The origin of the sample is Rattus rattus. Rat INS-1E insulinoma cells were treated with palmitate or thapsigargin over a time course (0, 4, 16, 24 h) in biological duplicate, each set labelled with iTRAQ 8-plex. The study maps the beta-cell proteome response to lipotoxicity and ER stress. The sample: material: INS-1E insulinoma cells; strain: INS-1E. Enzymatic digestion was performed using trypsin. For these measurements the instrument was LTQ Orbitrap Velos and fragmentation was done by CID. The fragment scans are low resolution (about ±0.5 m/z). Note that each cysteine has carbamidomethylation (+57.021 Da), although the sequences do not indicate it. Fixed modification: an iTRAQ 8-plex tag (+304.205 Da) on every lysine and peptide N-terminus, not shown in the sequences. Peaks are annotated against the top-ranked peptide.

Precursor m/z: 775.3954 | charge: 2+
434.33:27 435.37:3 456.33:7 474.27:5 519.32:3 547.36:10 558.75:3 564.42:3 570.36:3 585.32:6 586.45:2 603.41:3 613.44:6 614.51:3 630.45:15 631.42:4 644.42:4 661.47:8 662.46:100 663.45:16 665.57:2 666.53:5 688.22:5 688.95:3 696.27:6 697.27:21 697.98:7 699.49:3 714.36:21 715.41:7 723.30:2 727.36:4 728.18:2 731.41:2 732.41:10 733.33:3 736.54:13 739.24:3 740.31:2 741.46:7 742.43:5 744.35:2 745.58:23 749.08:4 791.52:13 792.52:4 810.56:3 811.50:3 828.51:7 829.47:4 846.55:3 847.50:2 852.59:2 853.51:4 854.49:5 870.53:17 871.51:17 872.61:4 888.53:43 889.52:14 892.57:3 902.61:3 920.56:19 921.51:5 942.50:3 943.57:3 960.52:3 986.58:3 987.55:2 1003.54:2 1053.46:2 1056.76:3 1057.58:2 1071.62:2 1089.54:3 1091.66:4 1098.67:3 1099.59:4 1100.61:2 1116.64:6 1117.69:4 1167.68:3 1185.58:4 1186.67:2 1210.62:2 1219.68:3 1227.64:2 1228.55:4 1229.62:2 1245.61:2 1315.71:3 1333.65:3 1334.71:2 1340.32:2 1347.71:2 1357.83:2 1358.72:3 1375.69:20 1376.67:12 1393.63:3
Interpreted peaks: 630.45 y5, 888.53 y7, 1003.54 y8, 1116.64 y9, 434.33 b1, 547.36 b2, 662.46 b3, 791.52 b4, 920.56 b5, 1091.66 b7, 1219.68 b8, 1375.69 b9, 613.44 y5-NH3, 741.46 y6-H2O, 870.53 y7-H2O, 871.51 y7-NH3, 1098.67 y9-H2O, 1099.59 y9-NH3, 644.42 b3-H2O, 902.61 b5-H2O, 1357.83 b9-H2O, 1358.72 b9-NH3, 892.57 a5, 435.37 b1 isotope, 614.51 y5-NH3 isotope, 631.42 y5 isotope, 663.45 b3 isotope, 792.52 b4 isotope, 872.61 y7-NH3 isotope, 889.52 y7 isotope, 921.51 b5 isotope, 1100.61 y9-NH3 isotope, 1117.69 y9 isotope, 1376.67 b9 isotope
Peptide call: ELDEEGNQRR (confidence 0.99)
Modified residues: only the fixed ones | Matched intensity: 58% | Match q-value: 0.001 | Protein match: Rho-associated protein kinase 1 (Rock1, Q63644) | Order not fixed by the main ion series: G6-N7